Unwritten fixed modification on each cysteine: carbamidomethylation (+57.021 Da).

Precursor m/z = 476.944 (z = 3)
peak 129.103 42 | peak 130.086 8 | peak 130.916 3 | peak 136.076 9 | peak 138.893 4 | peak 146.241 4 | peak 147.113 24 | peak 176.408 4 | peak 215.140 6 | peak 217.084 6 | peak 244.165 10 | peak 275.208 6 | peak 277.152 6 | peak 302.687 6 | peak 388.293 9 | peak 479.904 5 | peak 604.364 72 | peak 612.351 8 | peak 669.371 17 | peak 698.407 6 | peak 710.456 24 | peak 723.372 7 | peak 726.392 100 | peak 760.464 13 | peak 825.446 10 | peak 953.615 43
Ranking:
#1 LRLNDGGVSELKK 99%
Chemical formula: C61H109N19O20
Assigned peaks: 129.103 [y1-H2O], 130.086 [y1-NH3], 147.113 [y1], 217.084 [internal-SE], 275.208 [y2], 302.687 [y5^2], 388.293 [y3], 604.364 [y5], 612.351 [b5], 669.371 [b6], 726.392 [b7], 760.464 [y7], 825.446 [b8]

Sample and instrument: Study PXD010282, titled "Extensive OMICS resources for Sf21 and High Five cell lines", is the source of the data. The study's record names Spodoptera frugiperda and Trichoplusia ni. Peptides were produced with trypsin as the protease. The software merged each recognised isotope cluster into one peak at charge 1.